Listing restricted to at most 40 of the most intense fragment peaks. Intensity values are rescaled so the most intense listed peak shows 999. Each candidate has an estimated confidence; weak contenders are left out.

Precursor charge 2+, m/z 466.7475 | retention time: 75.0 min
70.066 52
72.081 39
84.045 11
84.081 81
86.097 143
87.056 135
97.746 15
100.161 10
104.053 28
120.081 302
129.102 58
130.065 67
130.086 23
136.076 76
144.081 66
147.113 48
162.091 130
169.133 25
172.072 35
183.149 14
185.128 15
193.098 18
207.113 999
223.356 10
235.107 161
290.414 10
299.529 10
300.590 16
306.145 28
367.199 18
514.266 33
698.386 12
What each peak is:
y1 +K 147.113
y3 +GY 367.199
y4 +F 514.266
y6 +AL 698.386
b2 +SF 235.107
b3 +A 306.145
y1-H2O 129.102
y1-NH3 130.086
a2 207.113
int. AL 185.128
immonium K-NH3 84.081
immonium L/I 86.097
immonium F 120.081
immonium Y 136.076
Leading candidate: SFALFGYK
Posterior probability: 0.99
Theoretical neutral mass: 931.4804 Da; Precursor error: +0.1 ppm; Backbone bonds with an ion: 5 of 7; From protein: Bacterial regulatory s, tetR family protein (BG04_2893, A0A0B6AFL6); Residues: 16-23; Neutral mass: 931.480 Da

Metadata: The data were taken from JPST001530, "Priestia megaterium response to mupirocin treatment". Sampled organism(s): Priestia megaterium NBRC 15308 = ATCC 14581. Conditions of this sample: strain: NBRC 15308 (ATCC 14581). Proteolytic enzyme: trypsin. MS used: Q Exactive.